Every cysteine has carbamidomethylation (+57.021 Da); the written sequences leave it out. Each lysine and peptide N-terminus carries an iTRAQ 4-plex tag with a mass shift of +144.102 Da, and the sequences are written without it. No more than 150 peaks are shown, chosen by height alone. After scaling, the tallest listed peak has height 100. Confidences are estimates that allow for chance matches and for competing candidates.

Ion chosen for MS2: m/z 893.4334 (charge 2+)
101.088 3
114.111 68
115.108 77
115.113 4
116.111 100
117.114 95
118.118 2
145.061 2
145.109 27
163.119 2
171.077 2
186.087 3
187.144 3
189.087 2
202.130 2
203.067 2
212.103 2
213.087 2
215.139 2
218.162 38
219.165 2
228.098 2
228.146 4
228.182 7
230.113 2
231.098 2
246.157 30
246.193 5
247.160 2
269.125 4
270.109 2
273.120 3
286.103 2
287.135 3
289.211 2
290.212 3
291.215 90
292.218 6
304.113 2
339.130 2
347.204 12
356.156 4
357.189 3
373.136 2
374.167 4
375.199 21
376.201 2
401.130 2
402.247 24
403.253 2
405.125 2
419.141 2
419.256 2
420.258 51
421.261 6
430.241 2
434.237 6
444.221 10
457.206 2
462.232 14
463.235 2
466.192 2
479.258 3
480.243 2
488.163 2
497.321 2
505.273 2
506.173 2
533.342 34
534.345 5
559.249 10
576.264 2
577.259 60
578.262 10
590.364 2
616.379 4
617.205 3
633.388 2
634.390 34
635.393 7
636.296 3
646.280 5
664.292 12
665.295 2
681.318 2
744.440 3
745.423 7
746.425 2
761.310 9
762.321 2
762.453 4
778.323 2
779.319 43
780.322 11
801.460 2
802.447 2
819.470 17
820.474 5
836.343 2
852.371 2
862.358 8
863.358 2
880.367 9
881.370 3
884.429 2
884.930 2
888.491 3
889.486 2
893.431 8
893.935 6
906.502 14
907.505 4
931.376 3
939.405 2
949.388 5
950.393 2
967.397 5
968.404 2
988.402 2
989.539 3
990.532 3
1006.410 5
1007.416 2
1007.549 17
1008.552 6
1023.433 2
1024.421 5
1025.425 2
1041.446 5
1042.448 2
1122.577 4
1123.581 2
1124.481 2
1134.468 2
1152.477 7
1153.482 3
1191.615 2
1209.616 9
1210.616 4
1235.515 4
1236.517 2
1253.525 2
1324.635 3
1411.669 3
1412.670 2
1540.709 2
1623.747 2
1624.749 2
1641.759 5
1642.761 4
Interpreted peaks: [(291.215, "y1 +K"), (420.258, "y2 +E"), (533.342, "y3 +L"), (634.390, "y4 +T"), (762.453, "y5 +Q"), (819.470, "y6 +G"), (906.502, "y7 +S"), (1007.549, "y8 +T"), (1122.577, "y9 +D"), (1209.616, "y10 +S"), (1324.635, "y11 +D"), (1411.669, "y12 +S"), (1540.709, "y13 +E"), (246.157, "b1 +T"), (375.199, "b2 +E"), (462.232, "b3 +S"), (577.259, "b4 +D"), (664.292, "b5 +S"), (779.319, "b6 +D"), (880.367, "b7 +T"), (967.397, "b8 +S"), (1024.421, "b9 +G"), (1152.477, "b10 +Q"), (1253.525, "b11 +T"), (402.247, "y2-H2O"), (616.379, "y4-H2O"), (744.440, "y5-H2O"), (745.423, "y5-NH3"), (801.460, "y6-H2O"), (802.447, "y6-NH3"), (888.491, "y7-H2O"), (989.539, "y8-H2O"), (990.532, "y8-NH3"), (357.189, "b2-H2O"), (444.221, "b3-H2O"), (559.249, "b4-H2O"), (646.280, "b5-H2O"), (761.310, "b6-H2O"), (862.358, "b7-H2O"), (949.388, "b8-H2O"), (1006.410, "b9-H2O"), (1134.468, "b10-H2O"), (1235.515, "b11-H2O"), (218.162, "a1"), (347.204, "a2"), (434.237, "a3"), (636.296, "a5"), (852.371, "a7"), (939.405, "a8"), (1124.481, "a10"), (884.429, "precursor-H2O 2+"), (893.431, "precursor 2+"), (145.061, "internal SG"), (171.077, "internal TS-H2O"), (186.087, "internal GQ"), (187.144, "internal TL-CO"), (189.087, "internal TS"), (203.067, "internal SD"), (212.103, "internal QT-H2O"), (215.139, "internal TL"), (230.113, "internal QT"), (269.125, "internal GQT-H2O"), (273.120, "internal SGQ"), (286.103, "internal SDT-H2O"), (287.135, "internal GQT"), (304.113, "internal SDT"), (374.167, "internal TSGQ"), (405.125, "internal SDSD"), (419.141, "internal ESDS"), (145.109, "tag ion"), (114.111, "reporter"), (115.108, "reporter"), (115.113, "reporter"), (116.111, "reporter"), (117.114, "reporter"), (118.118, "reporter 13C"), (219.165, "a1 13C"), (247.160, "b1 13C"), (292.218, "y1 13C"), (376.201, "b2 13C"), (403.253, "y2-H2O 13C"), (421.261, "y2 13C"), (463.235, "b3 13C"), (534.345, "y3 13C"), (578.262, "b4 13C"), (635.393, "y4 13C"), (665.295, "b5 13C"), (746.425, "y5-NH3 13C"), (780.322, "b6 13C"), (820.474, "y6 13C"), (863.358, "b7-H2O 13C"), (881.370, "b7 13C"), (884.930, "precursor-H2O 2+ 13C"), (893.935, "precursor 2+ 13C"), (907.505, "y7 13C"), (950.393, "b8-H2O 13C"), (968.404, "b8 13C"), (1007.416, "b9-H2O 13C"), (1008.552, "y8 13C"), (1025.425, "b9 13C"), (1123.581, "y9 13C"), (1153.482, "b10 13C"), (1210.616, "y10 13C"), (1236.517, "b11-H2O 13C"), (1412.670, "y12 13C")]
Leading candidate: TESDSDTSGQTLEK
ID confidence: secure, 99%
Formula: C66[13C]6H120N18[15N]2O32; Calculated monoisotopic mass: 1784.8520 Da; Matched intensity: 92%; Cleavages seen: 13 of 13; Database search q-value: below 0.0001; Protein match: Sperm mitochondrial-associated cysteine-rich protein (Smcp, P15265); Position in protein: 108-121

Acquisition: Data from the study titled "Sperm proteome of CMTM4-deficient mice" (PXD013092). The sample analysed here came from Mus musculus. Pooled sperm proteins reduced with DTT, alkylated with iodoacetamide, trypsin digested overnight, iTRAQ labelled; analysed on a Q Exactive. Recorded for this sample: material: sperm; itraq mix: Cmtm4 knockout and wild type. Digested with trypsin. The instrument in this experiment was Q Exactive.